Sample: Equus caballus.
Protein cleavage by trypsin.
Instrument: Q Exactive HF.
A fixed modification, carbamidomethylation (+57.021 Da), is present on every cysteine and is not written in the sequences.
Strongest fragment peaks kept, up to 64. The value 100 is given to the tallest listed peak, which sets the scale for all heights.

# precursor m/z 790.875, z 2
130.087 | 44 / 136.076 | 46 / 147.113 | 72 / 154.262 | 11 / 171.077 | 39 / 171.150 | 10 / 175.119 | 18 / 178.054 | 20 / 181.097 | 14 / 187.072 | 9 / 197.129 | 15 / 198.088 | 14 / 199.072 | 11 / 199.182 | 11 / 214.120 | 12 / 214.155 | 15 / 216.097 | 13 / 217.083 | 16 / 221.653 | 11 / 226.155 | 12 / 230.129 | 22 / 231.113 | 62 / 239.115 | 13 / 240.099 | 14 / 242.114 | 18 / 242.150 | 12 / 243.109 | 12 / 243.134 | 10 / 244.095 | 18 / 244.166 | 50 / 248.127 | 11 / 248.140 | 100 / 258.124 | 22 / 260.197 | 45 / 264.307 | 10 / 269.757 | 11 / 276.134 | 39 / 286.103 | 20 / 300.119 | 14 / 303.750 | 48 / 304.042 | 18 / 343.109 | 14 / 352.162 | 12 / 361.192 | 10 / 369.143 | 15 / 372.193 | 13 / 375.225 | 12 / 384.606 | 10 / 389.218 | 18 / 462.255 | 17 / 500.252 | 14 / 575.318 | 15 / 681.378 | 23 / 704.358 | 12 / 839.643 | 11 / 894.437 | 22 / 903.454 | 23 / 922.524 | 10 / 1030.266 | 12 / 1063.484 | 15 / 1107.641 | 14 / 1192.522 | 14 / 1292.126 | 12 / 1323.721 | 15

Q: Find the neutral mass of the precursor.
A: Taking the proton mass 1.00728 off the m/z and then multiplying by 2 gives 1579.735 Da.

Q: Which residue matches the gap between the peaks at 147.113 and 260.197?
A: Gap: 113.084 | Match: leucine or isoleucine (L/I) | Residue mass: 113.084

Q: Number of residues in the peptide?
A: Length: 13 residues.

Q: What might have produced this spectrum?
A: QFLECAQNQSDLK
Chance of being right: 99%

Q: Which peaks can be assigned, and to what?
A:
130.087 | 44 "y1-17" / 136.076 | 46 "?" / 147.113 | 72 "y1" / 154.262 | 11 "?" / 171.077 | 39 "?" / 171.150 | 10 "?" / 175.119 | 18 "?" / 178.054 | 20 "?" / 181.097 | 14 "?" / 187.072 | 9 "?" / 197.129 | 15 "?" / 198.088 | 14 "?" / 199.072 | 11 "?" / 199.182 | 11 "?" / 214.120 | 12 "?" / 214.155 | 15 "?" / 216.097 | 13 "?" / 217.083 | 16 "?" / 221.653 | 11 "?" / 226.155 | 12 "?" / 230.129 | 22 "?" / 231.113 | 62 "?" / 239.115 | 13 "?" / 240.099 | 14 "?" / 242.114 | 18 "?" / 242.150 | 12 "?" / 243.109 | 12 "?" / 243.134 | 10 "?" / 244.095 | 18 "?" / 244.166 | 50 "?" / 248.127 | 11 "?" / 248.140 | 100 "a2" / 258.124 | 22 "b2-18" / 260.197 | 45 "y2" / 264.307 | 10 "?" / 269.757 | 11 "?" / 276.134 | 39 "b2" / 286.103 | 20 "?" / 300.119 | 14 "?" / 303.750 | 48 "?" / 304.042 | 18 "?" / 343.109 | 14 "?" / 352.162 | 12 "?" / 361.192 | 10 "?" / 369.143 | 15 "?" / 372.193 | 13 "b3-17" / 375.225 | 12 "y3" / 384.606 | 10 "?" / 389.218 | 18 "b3" / 462.255 | 17 "y4" / 500.252 | 14 "b4-18" / 575.318 | 15 "?" / 681.378 | 23 "?" / 704.358 | 12 "y6" / 839.643 | 11 "?" / 894.437 | 22 "?" / 903.454 | 23 "y8" / 922.524 | 10 "?" / 1030.266 | 12 "?" / 1063.484 | 15 "y9" / 1107.641 | 14 "?" / 1192.522 | 14 "y10" / 1292.126 | 12 "?" / 1323.721 | 15 "?"

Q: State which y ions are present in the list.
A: y1, y2, y3, y4, y6, y8, y9 and y10.

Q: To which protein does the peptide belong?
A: Coiled-coil-helix-coiled-coil-helix domain containing 2 (CHCHD2, F7DBR8), residues 134 to 146.

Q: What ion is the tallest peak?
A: The ion at m/z 248.140 is a2, corresponding to the first 2 residues (QF), charge 1+, minus CO.

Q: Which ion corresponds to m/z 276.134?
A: The peak at m/z 276.134 is b2: the first 2 residues (QF), charge 1+.